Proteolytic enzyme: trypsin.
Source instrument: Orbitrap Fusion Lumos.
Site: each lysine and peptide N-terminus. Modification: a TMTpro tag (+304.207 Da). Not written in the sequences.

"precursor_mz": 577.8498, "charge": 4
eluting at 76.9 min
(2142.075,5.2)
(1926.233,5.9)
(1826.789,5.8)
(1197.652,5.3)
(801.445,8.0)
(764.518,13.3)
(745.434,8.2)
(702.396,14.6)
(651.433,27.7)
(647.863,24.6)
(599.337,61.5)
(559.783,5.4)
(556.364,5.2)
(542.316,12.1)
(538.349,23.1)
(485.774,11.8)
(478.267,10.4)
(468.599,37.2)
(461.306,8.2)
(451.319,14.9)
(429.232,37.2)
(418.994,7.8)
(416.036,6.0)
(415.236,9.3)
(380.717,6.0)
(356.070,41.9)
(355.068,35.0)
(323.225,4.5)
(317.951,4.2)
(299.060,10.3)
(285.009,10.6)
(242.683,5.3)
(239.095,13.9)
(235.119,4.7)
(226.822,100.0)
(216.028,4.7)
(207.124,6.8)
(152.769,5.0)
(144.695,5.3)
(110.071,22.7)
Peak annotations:
y_1: 451.319
y_2: 538.349
y_3: 651.433
y_4: 764.518
y_7++: 556.364
b_4++: 429.232
b_5++: 485.774
b_6++: 542.316
b_7++: 599.337
b_8++: 647.863
int. PH-CO: 207.124
int. PH: 235.119
H immonium: 110.071
Interpretation: WQTHLINPHIILSK [0.99]
Mods: only the fixed ones
Molecular formula: C96[13C]14H176N24[15N]4O25
Matched intensity: 41%
Bond coverage: 9 of 13
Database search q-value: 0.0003
Residues whose order the peaks leave open: W1-H4, H9-I10